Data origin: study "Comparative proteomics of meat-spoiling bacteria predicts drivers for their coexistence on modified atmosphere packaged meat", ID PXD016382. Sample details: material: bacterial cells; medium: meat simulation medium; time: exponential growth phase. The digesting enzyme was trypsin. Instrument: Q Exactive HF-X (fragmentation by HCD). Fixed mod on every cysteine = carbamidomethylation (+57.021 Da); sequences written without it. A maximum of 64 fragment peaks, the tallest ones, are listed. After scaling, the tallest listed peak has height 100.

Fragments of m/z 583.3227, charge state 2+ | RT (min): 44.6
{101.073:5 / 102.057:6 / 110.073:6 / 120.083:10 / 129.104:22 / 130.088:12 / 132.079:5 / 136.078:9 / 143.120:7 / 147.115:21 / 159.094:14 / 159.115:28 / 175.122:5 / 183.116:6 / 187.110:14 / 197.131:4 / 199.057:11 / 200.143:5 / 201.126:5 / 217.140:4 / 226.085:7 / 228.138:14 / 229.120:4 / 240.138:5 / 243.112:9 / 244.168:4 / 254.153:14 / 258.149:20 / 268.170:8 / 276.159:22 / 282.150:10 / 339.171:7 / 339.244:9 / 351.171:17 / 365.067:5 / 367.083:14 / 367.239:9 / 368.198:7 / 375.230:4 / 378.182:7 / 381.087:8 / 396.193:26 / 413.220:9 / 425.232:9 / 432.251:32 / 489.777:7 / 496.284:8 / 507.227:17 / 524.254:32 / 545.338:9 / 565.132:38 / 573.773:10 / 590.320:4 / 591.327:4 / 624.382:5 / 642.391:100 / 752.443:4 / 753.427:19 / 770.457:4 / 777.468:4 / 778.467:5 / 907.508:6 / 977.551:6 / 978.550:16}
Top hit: (pyro)-QGLNQPLGVEK
Reliability: firm, 99%
Chemical formula: C51H84N14O17
Monoisotopic mass: 1164.6139 Da
Precursor error: +14.5 ppm
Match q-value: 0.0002
Precursor neutral mass: 1164.631 Da
Peak assignments:
- 101.07: Imm-Q
- 102.06: Imm-E
- 129.10: y1-18
- 130.09: y1-17
- 147.12: y1
- 200.14: LN-28 internal
- 201.13: VE-28 internal
- 228.14: LN internal
- 229.12: VE internal
- 243.11: NQ internal
- 254.15: a3
- 258.15: y2-18
- 268.17: PLG internal
- 276.16: y2
- 282.15: b3
- 367.24: PLGV internal
- 368.20: a4
- 375.23: y3
- 378.18: b4-18
- 396.19: b4
- 413.22: GLNQ internal
- 432.25: y4
- 496.28: PLGVE internal
- 507.23: b5-17
- 524.25: b5
- 545.34: y5
- 624.38: y6-18
- 642.39: y6
- 752.44: y7-18
- 753.43: y7-17
- 770.46: y7